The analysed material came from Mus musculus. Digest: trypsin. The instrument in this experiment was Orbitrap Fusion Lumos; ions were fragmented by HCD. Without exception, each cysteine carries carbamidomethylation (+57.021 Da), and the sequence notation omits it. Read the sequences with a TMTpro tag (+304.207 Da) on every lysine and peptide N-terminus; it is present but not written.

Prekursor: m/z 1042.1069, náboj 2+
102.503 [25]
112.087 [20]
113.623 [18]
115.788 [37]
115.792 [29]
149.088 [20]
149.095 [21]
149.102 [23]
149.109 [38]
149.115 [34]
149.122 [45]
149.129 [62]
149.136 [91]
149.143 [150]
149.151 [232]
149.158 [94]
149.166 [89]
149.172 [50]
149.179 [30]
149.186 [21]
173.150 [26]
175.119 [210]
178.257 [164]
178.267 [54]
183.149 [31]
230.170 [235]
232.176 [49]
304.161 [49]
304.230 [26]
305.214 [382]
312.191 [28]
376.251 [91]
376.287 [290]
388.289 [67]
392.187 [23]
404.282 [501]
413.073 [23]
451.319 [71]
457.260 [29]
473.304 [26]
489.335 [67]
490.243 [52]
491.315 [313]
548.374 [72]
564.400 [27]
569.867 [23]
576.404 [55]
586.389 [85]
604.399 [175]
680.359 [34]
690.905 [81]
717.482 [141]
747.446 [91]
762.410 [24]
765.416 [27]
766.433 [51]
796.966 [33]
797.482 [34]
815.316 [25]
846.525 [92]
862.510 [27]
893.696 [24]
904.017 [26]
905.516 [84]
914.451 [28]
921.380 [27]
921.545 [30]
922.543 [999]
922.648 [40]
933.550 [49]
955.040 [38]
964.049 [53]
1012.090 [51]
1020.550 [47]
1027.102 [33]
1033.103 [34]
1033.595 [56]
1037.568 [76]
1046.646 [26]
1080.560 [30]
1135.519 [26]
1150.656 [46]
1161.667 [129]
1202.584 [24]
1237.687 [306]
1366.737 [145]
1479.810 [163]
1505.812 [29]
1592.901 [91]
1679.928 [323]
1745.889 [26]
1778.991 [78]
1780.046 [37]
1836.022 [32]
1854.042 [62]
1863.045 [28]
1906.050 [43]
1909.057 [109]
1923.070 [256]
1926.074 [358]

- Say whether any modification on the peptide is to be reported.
  Nope.

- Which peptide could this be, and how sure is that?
  VSILESLDKWER (99%)

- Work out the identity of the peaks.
  immonium R-NH3 112.087; y1 175.119; y2 304.161; tag ion 305.214; a1 376.287; b1 404.282; b2-H2O 473.304; y3 490.243; b2 491.315; a3 576.404; b3-H2O 586.389; b3 604.399; b4 717.482; b9++ 797.482; b5 846.525; y4-NH3 905.516; y4 922.543; b6 933.550; y5-NH3 1020.550; p-H2O++ 1033.103; p-NH3++ 1033.595; y5 1037.568; b7 1046.646; y6 1150.656; b8 1161.667; y7 1237.687; y8 1366.737; y9 1479.810; y10 1592.901; y11 1679.928; b10 1780.046

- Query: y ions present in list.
  y1, y2, y3, y4, y5, y6, y7, y8, y9, y10 and y11.

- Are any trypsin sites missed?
  1 altogether: after K9.

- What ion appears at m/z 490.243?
  m/z 490.243 is identified as y3, representing the last 3 residues (WER), charge 1+.

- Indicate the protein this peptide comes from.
  cAMP-dependent protein kinase type I-alpha regulatory subunit (Prkar1a, Q9DBC7), residues 253 to 264.